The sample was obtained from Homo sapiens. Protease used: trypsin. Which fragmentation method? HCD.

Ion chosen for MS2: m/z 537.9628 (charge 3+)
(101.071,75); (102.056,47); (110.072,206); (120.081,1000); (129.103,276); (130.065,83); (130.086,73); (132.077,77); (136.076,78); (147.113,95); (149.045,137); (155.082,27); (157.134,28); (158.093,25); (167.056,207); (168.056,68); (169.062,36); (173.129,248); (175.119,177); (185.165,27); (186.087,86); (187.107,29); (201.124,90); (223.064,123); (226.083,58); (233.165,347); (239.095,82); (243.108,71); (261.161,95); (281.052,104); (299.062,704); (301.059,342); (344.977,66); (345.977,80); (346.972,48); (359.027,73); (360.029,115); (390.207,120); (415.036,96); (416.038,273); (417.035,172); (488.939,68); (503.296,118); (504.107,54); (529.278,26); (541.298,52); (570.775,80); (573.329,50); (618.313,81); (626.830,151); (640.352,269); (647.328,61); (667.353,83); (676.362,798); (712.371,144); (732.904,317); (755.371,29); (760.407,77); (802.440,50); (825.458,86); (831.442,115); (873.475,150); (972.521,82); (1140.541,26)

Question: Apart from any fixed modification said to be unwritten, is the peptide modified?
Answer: No, none to report.

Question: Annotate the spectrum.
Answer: 101.071 -> Imm-Q, 110.072 -> Imm-H, 120.081 -> Imm-F, 158.093 -> y1-NH3+, 175.119 -> y1+, 233.165 -> a2+, 261.161 -> b2+, 390.207 -> y3+, 488.939 -> y12+++, 503.296 -> y4+, 618.313 -> y10-NH3++, 626.830 -> y10++, 640.352 -> y5+, 667.353 -> b11-NH3++, 676.362 -> y11++, 732.904 -> y12++, 755.371 -> y6+, 972.521 -> b8+

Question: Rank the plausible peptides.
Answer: FLVNRVQDHIQSR, 0.99